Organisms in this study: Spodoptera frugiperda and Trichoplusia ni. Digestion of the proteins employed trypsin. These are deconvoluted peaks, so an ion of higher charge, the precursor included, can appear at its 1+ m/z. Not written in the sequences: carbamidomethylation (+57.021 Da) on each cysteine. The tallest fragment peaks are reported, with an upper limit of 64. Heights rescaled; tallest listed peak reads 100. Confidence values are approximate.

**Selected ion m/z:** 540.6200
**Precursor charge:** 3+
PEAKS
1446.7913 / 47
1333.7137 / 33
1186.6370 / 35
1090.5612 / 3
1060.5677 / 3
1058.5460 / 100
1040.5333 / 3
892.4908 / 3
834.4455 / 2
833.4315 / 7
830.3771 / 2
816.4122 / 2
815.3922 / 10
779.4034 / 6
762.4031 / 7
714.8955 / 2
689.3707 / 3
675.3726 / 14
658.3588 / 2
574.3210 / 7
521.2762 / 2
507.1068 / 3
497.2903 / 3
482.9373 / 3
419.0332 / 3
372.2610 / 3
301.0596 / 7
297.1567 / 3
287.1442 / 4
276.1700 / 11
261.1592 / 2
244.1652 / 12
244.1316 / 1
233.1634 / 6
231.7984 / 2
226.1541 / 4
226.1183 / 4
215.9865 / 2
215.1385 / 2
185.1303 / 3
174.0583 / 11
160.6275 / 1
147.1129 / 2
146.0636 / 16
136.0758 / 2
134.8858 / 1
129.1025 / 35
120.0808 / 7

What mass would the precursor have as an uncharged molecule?
M = (m/z − 1.00728) × 3 = 1618.838 Da.

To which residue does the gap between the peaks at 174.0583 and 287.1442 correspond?
Peak-to-peak difference 113.0859; matches leucine or isoleucine (L/I), residue mass 113.0841.

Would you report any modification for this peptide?
Yes. Modification list: acetylation on the N-terminus.

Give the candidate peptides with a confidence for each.
(+42.01)-MLFKPQASTSDKPK
Confidence: very strong, 99%

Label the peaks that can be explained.
147.1129 is y1; 244.1652 is y2; 372.2610 is y3; 574.3210 is y5; 675.3726 is y6; 762.4031 is y7; 833.4315 is y8; 1058.5460 is y10; 1186.6370 is y11; 1333.7137 is y12; 1446.7913 is y13; 482.9373 is y13^3; 174.0583 is b1; 287.1442 is b2; 129.1025 is y1-H2O; 226.1541 is y2-H2O; 816.4122 is y8-NH3; 1040.5333 is y10-H2O; 658.3588 is y12-H2O^2; 714.8955 is y13-H2O^2; 146.0636 is a1; 226.1183 is int PQ; 233.1634 is int LF-CO; 244.1316 is int DK; 261.1592 is int LF; 276.1700 is int FK; 297.1567 is int PQA; 120.0808 is F immonium